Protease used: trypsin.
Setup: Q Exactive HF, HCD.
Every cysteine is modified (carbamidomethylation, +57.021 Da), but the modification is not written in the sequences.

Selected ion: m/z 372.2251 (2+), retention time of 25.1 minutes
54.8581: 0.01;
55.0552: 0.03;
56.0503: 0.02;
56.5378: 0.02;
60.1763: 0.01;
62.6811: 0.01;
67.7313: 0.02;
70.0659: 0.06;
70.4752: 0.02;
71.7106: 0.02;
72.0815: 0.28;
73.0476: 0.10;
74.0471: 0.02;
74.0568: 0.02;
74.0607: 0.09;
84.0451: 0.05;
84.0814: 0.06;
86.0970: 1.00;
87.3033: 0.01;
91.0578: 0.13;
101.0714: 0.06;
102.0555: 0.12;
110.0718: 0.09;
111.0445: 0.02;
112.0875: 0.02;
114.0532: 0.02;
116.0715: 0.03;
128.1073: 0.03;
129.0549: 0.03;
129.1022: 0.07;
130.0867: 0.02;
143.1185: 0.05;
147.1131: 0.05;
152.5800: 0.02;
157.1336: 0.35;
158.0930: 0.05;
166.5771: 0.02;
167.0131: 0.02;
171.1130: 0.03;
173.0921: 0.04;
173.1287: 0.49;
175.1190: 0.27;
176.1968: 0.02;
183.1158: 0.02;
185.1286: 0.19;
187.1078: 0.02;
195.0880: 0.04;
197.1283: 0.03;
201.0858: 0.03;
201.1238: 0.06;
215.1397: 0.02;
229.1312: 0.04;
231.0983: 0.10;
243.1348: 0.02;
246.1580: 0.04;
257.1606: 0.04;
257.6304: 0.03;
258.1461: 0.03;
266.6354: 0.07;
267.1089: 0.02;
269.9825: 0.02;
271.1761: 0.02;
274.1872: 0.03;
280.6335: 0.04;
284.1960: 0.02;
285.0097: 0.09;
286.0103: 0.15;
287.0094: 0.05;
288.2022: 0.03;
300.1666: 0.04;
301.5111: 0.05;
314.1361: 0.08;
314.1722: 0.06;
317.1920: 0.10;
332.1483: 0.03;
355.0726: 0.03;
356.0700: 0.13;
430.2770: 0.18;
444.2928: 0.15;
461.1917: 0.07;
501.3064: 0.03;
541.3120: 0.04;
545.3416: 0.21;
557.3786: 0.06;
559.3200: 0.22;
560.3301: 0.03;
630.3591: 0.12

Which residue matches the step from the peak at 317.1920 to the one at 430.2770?
The gap comes to 113.0850. The residue that fits is leucine or isoleucine (L/I), residue mass 113.0841.

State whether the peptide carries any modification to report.
The answer is no.

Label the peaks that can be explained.
175.1190 = y1; 246.1580 = y2; 317.1920 = y3; 430.2770 = y4; 559.3200 = y5; 630.3591 = y6; 185.1286 = b2; 314.1722 = b3; 158.0930 = y1-NH3; 229.1312 = y2-NH3; 300.1666 = y3-NH3; 541.3120 = y5-H2O; 157.1336 = a2; 84.0451 = Imm-E-H2O; 86.0970 = Imm-L/I; 102.0555 = Imm-E; 112.0875 = Imm-R-NH3

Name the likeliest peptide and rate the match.
LAELAAR [0.95]
Probably co-isolated: HGHEVLAVVR, 3+, precursor 372.88. Ions: 195.0880 = b2; 274.1872 = y2; 332.1483 = b3; 444.2928 = y4; 461.1917 = b4; 557.3786 = y5